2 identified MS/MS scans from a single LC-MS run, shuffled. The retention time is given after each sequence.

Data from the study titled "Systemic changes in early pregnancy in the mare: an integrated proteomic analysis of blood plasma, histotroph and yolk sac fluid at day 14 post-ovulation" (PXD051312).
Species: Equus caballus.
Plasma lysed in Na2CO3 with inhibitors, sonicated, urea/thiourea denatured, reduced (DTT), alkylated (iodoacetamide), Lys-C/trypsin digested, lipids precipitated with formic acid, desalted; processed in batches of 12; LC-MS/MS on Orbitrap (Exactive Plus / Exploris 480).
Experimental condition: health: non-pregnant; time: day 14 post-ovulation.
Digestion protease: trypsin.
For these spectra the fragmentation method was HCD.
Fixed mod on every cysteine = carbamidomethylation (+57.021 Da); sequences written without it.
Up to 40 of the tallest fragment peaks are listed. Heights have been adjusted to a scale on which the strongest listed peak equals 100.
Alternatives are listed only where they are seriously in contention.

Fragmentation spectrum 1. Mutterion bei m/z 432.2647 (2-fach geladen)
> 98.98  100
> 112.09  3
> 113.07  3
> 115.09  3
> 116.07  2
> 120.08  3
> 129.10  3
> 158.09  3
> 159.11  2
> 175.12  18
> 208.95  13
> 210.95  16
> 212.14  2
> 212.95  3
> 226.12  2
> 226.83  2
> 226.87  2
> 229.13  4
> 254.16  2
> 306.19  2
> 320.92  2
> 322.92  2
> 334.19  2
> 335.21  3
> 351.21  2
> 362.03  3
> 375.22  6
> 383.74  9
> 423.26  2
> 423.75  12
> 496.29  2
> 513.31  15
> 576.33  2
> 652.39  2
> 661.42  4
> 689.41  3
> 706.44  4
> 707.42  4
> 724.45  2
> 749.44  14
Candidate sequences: {"PPRPQLR": "confident"}
What each peak is: 175.12 [y1], 513.31 [y4], 335.21 [y5^2], 383.74 [y6^2], 351.21 [b3], 576.33 [b5], 689.41 [b6], 158.09 [y1-NH3], 496.29 [y4-NH3], 652.39 [y5-NH3], 749.44 [y6-NH3], 375.22 [y6-NH3^2], 334.19 [b3-NH3], 661.42 [a6], 423.26 [parent-H2O^2], 423.75 [parent-NH3^2], 112.09 [imm R-NH3]
Retention time: 21.0 min

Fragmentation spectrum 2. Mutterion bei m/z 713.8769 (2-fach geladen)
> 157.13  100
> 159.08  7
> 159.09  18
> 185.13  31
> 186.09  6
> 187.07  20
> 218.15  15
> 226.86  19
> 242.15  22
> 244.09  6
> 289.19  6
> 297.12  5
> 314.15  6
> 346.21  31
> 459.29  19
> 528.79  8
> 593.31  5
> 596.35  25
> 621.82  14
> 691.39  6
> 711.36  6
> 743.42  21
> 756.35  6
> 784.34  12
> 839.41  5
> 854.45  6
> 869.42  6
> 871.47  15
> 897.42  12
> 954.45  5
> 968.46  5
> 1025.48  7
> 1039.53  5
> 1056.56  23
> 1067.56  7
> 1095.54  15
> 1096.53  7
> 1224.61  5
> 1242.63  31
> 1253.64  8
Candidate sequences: {"AIGEGQQFHLGAAK": "confident"}
What each peak is: 218.15 [y2], 289.19 [y3], 346.21 [y4], 459.29 [y5], 596.35 [y6], 743.42 [y7], 871.47 [y8], 1056.56 [y10], 528.79 [y10^2], 593.31 [y11^2], 1242.63 [y12], 621.82 [y12^2], 185.13 [b2], 242.15 [b3], 968.46 [b9], 854.45 [y8-NH3], 1039.53 [y10-NH3], 1224.61 [y12-H2O], 157.13 [a2], 159.08 [internal GE-CO], 186.09 [internal GQ], 187.07 [internal GE], 244.09 [internal GEG], 314.15 [internal GQQ]
Retention time: 43.9 min